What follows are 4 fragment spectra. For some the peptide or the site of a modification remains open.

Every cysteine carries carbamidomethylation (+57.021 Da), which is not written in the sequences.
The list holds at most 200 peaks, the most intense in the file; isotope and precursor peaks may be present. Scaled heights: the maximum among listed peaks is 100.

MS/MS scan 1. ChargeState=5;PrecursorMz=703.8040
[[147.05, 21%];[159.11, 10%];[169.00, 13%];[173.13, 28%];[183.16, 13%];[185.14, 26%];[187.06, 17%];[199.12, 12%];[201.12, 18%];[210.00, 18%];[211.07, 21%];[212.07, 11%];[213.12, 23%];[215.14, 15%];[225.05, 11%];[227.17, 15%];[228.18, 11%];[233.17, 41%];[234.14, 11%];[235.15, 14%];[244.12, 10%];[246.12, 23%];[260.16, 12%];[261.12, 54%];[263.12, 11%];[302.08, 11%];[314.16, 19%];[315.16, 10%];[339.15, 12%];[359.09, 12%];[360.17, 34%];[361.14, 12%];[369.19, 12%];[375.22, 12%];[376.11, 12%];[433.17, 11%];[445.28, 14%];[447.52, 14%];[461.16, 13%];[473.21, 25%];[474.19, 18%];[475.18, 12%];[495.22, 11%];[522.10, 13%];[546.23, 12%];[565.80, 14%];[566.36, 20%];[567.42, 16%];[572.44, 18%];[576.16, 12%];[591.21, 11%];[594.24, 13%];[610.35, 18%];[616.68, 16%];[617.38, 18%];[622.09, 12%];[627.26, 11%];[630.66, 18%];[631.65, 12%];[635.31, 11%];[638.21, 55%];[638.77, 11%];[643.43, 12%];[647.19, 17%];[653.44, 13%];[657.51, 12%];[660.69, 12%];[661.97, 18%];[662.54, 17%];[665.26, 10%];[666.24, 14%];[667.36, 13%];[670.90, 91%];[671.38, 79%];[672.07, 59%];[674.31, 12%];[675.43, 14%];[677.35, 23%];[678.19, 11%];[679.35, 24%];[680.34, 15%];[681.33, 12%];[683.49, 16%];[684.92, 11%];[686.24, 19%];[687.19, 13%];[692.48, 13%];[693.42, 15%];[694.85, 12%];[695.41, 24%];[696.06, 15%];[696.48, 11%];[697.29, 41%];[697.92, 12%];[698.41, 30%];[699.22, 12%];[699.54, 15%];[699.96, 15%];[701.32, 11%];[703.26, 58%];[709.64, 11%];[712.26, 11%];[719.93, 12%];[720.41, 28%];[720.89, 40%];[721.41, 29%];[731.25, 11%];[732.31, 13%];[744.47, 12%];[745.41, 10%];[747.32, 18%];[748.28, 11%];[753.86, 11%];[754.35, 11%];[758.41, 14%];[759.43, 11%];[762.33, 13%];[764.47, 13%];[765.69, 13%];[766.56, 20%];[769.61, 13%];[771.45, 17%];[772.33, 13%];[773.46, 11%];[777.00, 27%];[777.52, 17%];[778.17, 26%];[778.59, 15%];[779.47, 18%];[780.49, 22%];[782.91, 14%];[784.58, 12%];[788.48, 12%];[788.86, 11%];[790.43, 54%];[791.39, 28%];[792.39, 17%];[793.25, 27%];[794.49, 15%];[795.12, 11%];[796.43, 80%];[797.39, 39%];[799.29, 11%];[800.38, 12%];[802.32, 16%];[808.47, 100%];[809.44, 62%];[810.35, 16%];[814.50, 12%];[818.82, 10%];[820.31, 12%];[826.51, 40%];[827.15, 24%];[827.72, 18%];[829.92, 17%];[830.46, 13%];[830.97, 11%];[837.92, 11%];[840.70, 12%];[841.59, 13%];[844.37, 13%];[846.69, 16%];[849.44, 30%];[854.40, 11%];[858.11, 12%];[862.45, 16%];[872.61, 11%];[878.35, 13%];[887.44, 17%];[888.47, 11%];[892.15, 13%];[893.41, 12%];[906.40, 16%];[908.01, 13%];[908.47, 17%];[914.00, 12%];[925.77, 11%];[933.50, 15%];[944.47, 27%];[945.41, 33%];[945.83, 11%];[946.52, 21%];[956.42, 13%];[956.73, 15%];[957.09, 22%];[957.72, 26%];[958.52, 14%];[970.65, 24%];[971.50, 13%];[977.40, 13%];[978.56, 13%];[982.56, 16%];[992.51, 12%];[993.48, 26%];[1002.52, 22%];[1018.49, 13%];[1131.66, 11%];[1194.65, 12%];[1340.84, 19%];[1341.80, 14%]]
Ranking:
#1 HQQTVTIPPKSSLSVPYVIVPLKTGLQEVEVK | near certain
Elemental formula: C161H268N40O47
Theoretical neutral mass: 3513.9811 Da
Source protein: Complement C3 (C3, P01024)
Ion assignments: 147.05: y1; 246.12: y2; 375.22: y3; 731.25: y6; 844.37: y7; 1340.84: y12; 670.90: y12 2+; 956.73: y17 2+; 638.21: y17 3+; 495.22: b4; 594.24: b5; 695.41: b6; 808.47: b7; 826.51: y15 2+ or y7-H2O; 1002.52: y9 or b9; 809.44: b7 isotope; 1341.80: y12 isotope

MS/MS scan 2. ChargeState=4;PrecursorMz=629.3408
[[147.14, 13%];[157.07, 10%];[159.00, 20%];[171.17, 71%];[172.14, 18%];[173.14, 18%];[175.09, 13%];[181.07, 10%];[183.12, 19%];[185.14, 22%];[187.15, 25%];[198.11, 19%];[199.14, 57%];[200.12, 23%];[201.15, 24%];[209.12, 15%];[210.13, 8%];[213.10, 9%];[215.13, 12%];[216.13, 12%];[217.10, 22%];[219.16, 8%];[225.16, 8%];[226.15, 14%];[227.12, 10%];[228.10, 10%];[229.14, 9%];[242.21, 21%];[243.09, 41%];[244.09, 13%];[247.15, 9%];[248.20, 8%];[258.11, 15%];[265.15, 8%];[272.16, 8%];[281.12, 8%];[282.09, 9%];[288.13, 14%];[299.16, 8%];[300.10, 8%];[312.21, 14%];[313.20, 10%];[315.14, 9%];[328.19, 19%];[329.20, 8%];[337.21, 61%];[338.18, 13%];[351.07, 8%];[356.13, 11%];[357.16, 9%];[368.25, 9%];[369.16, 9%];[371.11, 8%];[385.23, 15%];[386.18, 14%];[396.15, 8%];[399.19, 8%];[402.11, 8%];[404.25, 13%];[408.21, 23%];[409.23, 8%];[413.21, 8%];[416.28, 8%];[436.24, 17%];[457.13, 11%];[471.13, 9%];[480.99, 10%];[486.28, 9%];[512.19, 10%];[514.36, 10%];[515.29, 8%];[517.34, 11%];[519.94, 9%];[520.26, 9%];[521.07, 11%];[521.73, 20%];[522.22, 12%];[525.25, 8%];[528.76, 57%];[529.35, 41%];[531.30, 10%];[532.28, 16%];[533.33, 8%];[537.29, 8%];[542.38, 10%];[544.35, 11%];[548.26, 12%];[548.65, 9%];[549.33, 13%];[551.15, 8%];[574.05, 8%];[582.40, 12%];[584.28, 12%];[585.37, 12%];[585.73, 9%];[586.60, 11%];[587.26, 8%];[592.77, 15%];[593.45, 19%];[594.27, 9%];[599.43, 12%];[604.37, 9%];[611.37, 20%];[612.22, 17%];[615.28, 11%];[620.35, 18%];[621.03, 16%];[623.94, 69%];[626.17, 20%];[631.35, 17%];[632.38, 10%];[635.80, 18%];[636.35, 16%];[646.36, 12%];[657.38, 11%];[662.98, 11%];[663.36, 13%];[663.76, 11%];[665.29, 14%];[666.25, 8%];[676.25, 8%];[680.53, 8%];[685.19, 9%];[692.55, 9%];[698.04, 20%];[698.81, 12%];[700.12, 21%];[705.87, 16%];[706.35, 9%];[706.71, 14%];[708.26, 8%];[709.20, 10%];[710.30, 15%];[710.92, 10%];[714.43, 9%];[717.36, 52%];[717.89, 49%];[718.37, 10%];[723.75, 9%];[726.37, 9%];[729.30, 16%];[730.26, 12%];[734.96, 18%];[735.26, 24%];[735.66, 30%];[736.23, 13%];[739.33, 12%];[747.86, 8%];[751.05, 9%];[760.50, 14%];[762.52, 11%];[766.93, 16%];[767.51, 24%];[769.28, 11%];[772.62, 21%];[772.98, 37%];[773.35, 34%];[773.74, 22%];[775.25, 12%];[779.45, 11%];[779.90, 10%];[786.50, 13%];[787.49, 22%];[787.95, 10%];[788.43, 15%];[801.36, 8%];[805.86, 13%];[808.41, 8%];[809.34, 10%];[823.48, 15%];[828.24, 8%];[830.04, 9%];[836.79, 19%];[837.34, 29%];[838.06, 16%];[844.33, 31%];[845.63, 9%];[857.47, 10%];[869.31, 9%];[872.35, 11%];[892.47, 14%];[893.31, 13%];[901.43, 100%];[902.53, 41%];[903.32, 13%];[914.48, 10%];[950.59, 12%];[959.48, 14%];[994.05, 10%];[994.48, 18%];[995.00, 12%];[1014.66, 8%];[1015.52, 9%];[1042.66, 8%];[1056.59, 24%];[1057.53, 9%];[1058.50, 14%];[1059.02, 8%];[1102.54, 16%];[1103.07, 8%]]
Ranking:
#1 VVLSESVQVEKGDTEQEIQRLK | near certain
Elemental formula: C107H184N30O39
Theoretical neutral mass: 2513.3337 Da
Source protein: Periplakin (PPL, O60437)
Ion assignments: 147.14: y1; 416.28: y3; 544.35: y4; 657.38: y5; 786.50: y6; 914.48: y7; 901.43: y15 2+; 772.98: y20 3+; 199.14: b2; 312.21: b3; 615.28: b6; 714.43: b7; 171.17: a2

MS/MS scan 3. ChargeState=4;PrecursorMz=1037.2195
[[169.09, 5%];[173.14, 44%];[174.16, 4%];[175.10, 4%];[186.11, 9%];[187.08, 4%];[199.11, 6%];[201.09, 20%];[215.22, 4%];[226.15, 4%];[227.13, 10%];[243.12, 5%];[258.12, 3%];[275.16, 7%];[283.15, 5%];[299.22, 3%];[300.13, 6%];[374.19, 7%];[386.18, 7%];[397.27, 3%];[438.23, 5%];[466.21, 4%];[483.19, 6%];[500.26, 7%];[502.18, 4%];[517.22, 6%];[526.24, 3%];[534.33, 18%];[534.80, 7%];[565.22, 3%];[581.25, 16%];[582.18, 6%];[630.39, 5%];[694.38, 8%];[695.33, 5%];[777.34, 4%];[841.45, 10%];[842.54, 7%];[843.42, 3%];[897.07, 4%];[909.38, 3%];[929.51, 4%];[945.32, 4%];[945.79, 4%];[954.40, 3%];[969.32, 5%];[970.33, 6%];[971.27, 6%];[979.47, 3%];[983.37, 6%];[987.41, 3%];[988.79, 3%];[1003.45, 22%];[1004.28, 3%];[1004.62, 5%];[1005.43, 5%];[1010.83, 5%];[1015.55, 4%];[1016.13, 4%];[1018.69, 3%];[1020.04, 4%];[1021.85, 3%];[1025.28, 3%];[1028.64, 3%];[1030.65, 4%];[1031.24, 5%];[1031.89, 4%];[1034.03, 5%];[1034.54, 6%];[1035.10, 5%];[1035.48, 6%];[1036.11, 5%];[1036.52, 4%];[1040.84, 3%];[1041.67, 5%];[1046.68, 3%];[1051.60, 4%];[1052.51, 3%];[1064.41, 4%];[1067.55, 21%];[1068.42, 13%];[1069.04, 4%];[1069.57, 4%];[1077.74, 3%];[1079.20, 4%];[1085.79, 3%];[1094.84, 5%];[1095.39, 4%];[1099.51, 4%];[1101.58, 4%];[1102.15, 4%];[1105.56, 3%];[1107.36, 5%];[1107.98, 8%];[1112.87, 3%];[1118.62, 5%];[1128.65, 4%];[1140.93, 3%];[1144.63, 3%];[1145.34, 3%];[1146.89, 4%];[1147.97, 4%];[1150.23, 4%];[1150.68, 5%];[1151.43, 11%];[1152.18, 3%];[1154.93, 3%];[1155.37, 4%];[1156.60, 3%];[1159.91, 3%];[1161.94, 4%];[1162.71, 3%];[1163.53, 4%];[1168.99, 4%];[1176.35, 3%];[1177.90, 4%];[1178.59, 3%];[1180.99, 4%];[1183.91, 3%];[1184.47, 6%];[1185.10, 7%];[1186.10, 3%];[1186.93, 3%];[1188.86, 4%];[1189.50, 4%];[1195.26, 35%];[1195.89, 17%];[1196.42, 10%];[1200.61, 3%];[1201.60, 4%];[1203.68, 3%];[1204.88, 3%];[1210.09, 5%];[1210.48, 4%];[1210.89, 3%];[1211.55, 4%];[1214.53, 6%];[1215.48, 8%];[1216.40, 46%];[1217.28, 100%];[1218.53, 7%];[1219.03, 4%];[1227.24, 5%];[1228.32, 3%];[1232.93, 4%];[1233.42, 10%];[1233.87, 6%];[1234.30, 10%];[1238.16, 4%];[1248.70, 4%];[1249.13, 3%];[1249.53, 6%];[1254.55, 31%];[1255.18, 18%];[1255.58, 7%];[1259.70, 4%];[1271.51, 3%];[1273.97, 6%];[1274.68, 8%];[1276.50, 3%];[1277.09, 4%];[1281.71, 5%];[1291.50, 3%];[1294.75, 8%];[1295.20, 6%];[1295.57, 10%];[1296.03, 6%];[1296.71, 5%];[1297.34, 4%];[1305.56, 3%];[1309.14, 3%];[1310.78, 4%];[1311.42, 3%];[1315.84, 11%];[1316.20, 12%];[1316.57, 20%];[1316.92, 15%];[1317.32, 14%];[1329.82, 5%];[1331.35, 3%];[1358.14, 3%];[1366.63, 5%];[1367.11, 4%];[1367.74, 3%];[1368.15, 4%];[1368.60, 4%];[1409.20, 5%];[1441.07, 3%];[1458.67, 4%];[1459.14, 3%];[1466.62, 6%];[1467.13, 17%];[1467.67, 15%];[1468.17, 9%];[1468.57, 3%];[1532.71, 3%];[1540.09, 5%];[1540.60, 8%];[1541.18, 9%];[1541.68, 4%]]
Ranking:
#1 SLGQNPTEAELRDMMSEIDRDGNGTVDFPEFLGMM(ox)AR | toss-up
#2 SLGQNPTEAELRDMMSEIDRDGNGTVDFPEFLGM(ox)MAR | toss-up
Too few site-determining ions to place the modification firmly.
Source protein: Calmodulin-like protein 3 (CALML3, P27482)
Ion assignments under the best match: 175.10: y1; 581.25: y5; 694.38: y6; 841.45: y7; 1067.55: y9; 534.33: y9 2+; 1216.40: y32 3+; 1254.55: y33 3+; 1316.20: y35 3+; 201.09: b2; 258.12: b3; 386.18: b4; 500.26: b5; 1195.26: b21 2+; 1467.13: b27 2+; 1540.60: b28 2+; 173.14: a2; 582.18: y5 isotope; 842.54: y7 isotope; 1068.42: y9 isotope

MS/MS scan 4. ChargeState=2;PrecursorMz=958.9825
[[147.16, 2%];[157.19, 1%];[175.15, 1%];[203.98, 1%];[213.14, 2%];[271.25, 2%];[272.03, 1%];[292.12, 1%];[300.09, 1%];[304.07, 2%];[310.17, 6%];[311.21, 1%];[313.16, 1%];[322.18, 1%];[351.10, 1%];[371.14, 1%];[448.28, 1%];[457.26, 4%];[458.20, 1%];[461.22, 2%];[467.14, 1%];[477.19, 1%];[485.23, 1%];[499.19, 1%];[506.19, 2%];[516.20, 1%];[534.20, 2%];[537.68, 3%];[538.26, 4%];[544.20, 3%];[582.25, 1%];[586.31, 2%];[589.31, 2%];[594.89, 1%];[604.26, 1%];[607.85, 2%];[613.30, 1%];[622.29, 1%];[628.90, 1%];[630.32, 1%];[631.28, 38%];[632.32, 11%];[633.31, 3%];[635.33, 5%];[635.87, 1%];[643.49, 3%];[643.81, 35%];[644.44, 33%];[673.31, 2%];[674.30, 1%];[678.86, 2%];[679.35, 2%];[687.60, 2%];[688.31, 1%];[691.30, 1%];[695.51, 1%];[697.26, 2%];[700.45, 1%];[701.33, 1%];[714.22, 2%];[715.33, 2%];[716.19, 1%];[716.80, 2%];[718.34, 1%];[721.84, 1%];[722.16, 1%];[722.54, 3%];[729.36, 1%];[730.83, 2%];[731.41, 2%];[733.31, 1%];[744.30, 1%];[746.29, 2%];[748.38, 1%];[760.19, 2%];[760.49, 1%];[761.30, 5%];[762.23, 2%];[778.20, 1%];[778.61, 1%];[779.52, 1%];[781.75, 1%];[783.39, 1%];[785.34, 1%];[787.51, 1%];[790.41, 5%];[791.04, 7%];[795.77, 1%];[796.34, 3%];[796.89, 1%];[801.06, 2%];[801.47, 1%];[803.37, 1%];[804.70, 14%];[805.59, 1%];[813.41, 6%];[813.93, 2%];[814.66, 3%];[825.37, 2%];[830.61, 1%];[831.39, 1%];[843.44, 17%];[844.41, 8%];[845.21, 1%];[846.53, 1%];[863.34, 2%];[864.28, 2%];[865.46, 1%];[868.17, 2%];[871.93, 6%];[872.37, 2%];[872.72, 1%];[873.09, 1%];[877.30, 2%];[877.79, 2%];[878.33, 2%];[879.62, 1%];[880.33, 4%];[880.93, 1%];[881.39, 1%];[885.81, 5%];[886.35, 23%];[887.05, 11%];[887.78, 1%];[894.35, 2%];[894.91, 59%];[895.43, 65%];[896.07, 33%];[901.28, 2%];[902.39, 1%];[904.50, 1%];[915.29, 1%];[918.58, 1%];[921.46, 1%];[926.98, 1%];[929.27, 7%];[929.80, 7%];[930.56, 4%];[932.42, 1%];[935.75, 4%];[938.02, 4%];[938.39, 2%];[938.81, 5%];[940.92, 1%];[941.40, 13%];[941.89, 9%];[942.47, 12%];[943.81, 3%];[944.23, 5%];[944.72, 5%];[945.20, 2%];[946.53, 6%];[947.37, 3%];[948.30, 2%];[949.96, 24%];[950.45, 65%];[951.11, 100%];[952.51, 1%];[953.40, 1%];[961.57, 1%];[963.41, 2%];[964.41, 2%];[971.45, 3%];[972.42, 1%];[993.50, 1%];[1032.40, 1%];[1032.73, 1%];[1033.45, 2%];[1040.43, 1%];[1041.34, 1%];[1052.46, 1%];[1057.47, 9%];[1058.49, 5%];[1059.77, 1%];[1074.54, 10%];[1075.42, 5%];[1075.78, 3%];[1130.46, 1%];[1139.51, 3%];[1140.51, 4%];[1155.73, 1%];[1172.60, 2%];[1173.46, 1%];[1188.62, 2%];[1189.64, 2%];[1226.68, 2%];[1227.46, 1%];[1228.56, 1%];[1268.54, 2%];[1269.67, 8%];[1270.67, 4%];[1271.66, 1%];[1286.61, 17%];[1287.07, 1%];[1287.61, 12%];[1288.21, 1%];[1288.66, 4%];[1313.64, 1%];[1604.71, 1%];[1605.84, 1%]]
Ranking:
#1 RRYQSSPAKPDSSFYK | near certain
Elemental formula: C85H129N25O26
Theoretical neutral mass: 1915.9541 Da
Source protein: Band 3 anion transport protein (SLC4A1, P02730)
Ion assignments: 310.17: y2; 457.26: y3; 544.20: y4; 631.28: y5; 843.44: y7; 971.45: y8; 1139.51: y10; 946.53: b8; 1074.54: b9; 1286.61: b11; 643.81: b11 2+; 804.70: b14 2+; 886.35: b15 2+; 825.37: y7-H2O; 761.30: b6-NH3; 1057.47: b9-NH3; 1269.67: b11-NH3; 949.96: parent-H2O 2+; 632.32: y5 isotope; 762.23: b6-NH3 isotope; 844.41: y7 isotope; 947.37: b8 isotope; 972.42: y8 isotope; 1058.49: b9-NH3 isotope; 1075.42: b9 isotope; 1270.67: b11-NH3 isotope

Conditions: Source species: Homo sapiens. Pilot clinical proteomics study testing whether proteins measured in residual ThinPrep cervical cytology samples (notably MCM3 and EVPL) can discriminate women with no lesion (NILM), ASC-US and low-grade lesion or worse (≥LSIL). These runs are the label-free DDA shotgun analyses of individual patient ThinPrep samples, measured in monthly batches on two Orbitrap instruments; targeted PRM was used for quantification. The protease used was trypsin. Fragment masses are of low resolution, good to about 0.5 m/z.